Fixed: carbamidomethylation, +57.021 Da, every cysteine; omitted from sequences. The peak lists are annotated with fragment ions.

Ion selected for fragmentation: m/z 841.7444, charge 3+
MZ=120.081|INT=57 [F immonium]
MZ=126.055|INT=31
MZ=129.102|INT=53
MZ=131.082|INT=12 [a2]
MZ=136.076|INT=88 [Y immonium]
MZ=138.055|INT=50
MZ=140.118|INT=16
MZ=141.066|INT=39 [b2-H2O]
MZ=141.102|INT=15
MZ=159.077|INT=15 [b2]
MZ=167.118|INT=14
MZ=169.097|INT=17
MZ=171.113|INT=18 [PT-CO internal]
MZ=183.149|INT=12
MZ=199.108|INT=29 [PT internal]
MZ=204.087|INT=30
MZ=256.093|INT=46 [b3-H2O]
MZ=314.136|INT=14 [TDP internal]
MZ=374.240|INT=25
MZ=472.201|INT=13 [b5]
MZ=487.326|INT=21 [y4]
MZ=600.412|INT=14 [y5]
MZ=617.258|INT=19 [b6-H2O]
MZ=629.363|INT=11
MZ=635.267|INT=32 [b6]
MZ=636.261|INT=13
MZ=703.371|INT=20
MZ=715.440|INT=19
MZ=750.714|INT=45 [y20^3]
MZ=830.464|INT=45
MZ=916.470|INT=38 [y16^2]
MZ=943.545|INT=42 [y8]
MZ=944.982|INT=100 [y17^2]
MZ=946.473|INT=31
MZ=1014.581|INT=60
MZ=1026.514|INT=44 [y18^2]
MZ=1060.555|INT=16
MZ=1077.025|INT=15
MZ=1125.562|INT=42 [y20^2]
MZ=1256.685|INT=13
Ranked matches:
1. GTDPTYGPN[+0.9840]GCFKALDDILNLKL: high, 90%
Modified residues: deamidation on N9; Chemical formula: C112H175N27O37S; Calculated monoisotopic mass: 2522.2363 Da; Matched intensity: 59%; Organism: Homo sapiens; Observed mass: 2522.211 Da

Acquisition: Origin (species): Homo sapiens. Recorded for this sample: strain: Jurkat; extract: K-GG peptide immunoprecipitation; method: SILAC triple labelling (light/medium/heavy), basic reversed-phase fractionation; fraction: basic reversed-phase fraction 7. The method of fragmentation was HCD.